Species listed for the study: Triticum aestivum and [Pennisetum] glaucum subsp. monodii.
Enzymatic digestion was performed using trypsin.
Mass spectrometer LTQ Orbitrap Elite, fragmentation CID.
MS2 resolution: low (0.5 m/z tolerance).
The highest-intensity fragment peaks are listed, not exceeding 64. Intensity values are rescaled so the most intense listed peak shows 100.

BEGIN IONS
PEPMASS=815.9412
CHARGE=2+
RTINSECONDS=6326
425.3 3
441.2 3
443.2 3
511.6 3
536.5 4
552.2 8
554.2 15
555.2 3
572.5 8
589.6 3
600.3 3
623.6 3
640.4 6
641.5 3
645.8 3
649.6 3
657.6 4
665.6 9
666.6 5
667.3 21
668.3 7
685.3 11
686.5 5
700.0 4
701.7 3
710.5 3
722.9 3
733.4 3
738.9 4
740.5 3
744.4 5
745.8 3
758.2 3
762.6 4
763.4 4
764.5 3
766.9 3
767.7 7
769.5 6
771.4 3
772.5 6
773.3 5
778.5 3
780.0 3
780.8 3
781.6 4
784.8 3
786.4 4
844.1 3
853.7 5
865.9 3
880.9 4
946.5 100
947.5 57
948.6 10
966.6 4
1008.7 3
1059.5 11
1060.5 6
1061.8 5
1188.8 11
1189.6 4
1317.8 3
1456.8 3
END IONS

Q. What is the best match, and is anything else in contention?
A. LTVEEIPAIIDDFR - 99%

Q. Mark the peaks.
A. 443.2 b4, 554.2 b5-H2O, 555.2 b5-H2O iso1, 572.5 b5, 657.6 a6, 665.6 y5, 666.6 y5 iso1, 667.3 b6-H2O, 668.3 b6-H2O iso1, 685.3 b6, 686.5 b6 iso1, 778.5 y6, 853.7 b8, 946.5 y8, 947.5 y8 iso1, 966.6 b9, 1059.5 y9, 1060.5 y9 iso1, 1188.8 y10, 1189.6 y10 iso1, 1317.8 y11, 1456.8 b13